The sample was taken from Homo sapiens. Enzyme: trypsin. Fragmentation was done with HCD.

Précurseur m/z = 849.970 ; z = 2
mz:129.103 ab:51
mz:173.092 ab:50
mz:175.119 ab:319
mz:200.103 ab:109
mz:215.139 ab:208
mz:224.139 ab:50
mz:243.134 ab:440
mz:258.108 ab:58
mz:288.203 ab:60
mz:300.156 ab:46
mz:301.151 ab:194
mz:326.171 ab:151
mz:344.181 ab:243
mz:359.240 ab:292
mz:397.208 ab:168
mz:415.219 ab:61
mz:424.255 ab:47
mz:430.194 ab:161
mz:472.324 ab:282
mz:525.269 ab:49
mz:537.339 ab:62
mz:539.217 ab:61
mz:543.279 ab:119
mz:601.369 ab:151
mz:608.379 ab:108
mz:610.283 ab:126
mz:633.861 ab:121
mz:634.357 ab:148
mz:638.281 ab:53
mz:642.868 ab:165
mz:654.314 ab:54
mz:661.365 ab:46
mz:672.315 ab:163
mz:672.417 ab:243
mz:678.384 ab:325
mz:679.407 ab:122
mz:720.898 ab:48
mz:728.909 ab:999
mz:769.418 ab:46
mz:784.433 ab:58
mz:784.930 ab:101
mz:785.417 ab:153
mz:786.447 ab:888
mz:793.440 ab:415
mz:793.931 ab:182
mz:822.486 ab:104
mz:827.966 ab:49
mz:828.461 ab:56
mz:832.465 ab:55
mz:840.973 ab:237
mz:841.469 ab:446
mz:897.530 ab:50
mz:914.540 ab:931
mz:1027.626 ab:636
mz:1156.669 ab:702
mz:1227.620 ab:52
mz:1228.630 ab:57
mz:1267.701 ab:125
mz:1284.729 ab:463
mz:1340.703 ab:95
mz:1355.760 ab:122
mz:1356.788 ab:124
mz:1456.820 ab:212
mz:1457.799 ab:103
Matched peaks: y(1) 175.119 | y(2) 288.203 | y(3) 359.240 | y(4) 472.324 | y(5) 601.369 | y(7) 786.447 | y(8) 914.540 | y(9) 1027.626 | y(10) 1156.669 | y(11) 1284.729 | y(11)^2 642.868 | y(12) 1355.760 | y(12)^2 678.384 | y(13) 1456.820 | y(13)^2 728.909 | b(2) 243.134 | b(3) 344.181 | b(4) 415.219 | b(5) 543.279 | b(6) 672.315 | b(11) 1227.620 | b(12) 1340.703 | y(7)-17 769.418 | y(11)-17 1267.701 | y(11)-18^2 633.861 | y(11)-17^2 634.357 | y(14)-18^2 784.433 | b(3)-18 326.171 | b(4)-18 397.208 | b(5)-18 525.269 | b(6)-18 654.314 | a(2) 215.139 | precursor-18^2 840.973 | TA internal 173.092 | AQ internal 200.103 | QE internal 258.108 | TAQ internal 301.151 | ETAQ internal 430.194 | y(14)-18^2 13C 784.930 | precursor-18^2 13C 841.469 | b(11) 13C 1228.630
Possible identities: {"IETAQELKNAEIALR": "99%"}
Mods: none
Calculated monoisotopic mass: 1697.9312 Da
Share of listed intensity explained: 81%
Backbone bonds with an ion: 12 of 14
Source protein: Nucleoporin p58/p45 (NUP58, Q9BVL2)
Location: 313-327